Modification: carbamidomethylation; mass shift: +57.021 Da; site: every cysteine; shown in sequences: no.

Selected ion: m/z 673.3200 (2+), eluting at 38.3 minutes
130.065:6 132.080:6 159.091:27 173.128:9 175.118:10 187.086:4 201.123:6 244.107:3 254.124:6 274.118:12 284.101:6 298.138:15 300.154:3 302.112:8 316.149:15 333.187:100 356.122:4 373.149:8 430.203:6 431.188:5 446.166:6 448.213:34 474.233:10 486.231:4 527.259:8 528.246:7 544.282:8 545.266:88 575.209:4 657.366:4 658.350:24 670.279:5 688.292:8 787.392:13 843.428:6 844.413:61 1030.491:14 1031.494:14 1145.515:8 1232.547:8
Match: ISDWGELPN[Deamidated]GTR - 0.99
Mods: deamidation on N9
Formula: C58H88N16O21
Error: -4.1 ppm
Matched intensity: 88%
Organism: Homo sapiens
Measured neutral mass: 1344.625 Da
Order not shown by the fragments: G10-T11
Fragment ions:
159.091 imm(W)
173.128 a2
175.118 y1
201.123 b2
244.107 internal WG
274.118 internal DW-28
298.138 b3-18
300.154 internal GEL
302.112 internal DW
316.149 b3
333.187 y3
373.149 internal WGE
430.203 y4-18
431.188 y4-17
446.166 internal SDWG
448.213 y4
486.231 internal WGEL
527.259 y5-18
545.266 y5
658.350 y6
670.279 b6-18
688.292 b6
787.392 y7
844.413 y8
1030.491 y9
1031.494 y9 iso1
1145.515 y10
1232.547 y11

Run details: Taxon: Homo sapiens. The protease used was trypsin. Ions fragmented via HCD.